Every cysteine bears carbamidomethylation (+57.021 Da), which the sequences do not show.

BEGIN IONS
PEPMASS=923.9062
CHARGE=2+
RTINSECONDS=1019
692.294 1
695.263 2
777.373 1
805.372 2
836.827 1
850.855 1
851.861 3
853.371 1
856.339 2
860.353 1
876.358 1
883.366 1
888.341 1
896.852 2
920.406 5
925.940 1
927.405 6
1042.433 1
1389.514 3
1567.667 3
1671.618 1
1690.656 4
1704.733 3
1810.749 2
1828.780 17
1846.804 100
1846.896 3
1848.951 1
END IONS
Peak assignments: 692.294 is b7 | 805.372 is b8 | 850.855 is b15(2+) | 920.406 is b9 | 927.405 is y7 | 1042.433 is y8 | 1567.667 is y13 | 1704.733 is y14 | 1846.804 is parent
Peptide: AAHMSGHLN[Deamidated]HNYNHDK (fairly high)
Modifications: deamidation on N9
Calculated monoisotopic mass: 1845.7965 Da
Error: +0.7 ppm
Backbone bonds with an ion: 6 of 15
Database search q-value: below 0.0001
Observed mass: 1845.798 Da

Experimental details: The sample was taken from Chryseobacterium nematophagum. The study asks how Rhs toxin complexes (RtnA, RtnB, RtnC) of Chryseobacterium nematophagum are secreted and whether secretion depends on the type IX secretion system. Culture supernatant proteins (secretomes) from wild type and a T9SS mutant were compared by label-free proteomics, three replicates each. Sample conditions: material: culture supernatant (secreted proteins); genotype: wild type; time: overnight culture; extract: TCA precipitation. The peptides come from proteins digested with trypsin. For these measurements the instrument was timsTOF HT.